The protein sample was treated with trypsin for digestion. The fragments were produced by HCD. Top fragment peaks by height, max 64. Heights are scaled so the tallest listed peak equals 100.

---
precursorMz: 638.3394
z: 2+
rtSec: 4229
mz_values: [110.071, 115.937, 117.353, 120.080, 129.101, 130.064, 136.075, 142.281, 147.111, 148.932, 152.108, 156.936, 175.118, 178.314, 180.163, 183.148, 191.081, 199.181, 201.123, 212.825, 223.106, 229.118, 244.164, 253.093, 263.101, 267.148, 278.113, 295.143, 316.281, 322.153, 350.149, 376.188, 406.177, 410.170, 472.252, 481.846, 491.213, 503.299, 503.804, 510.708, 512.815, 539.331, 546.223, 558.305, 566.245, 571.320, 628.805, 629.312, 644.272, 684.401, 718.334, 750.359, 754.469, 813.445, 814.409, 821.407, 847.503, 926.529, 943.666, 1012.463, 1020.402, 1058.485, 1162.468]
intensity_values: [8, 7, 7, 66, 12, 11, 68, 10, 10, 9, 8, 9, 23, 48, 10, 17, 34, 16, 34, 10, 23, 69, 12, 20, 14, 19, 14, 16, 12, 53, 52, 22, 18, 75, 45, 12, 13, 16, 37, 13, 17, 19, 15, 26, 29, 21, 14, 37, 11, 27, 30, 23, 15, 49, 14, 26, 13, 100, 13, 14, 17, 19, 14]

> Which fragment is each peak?
926.53 -> y9 | 136.08 -> imm(Y) | 322.15 -> a2 | 350.15 -> b2 | 813.45 -> y8 | 472.25 -> y5 | 684.40 -> y7 | 571.32 -> y6 | 129.10 -> y1-H2O | 147.11 -> y1

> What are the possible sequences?
YWIEIVPNGGK
Confidence: firm, 99%

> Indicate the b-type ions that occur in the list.
b2.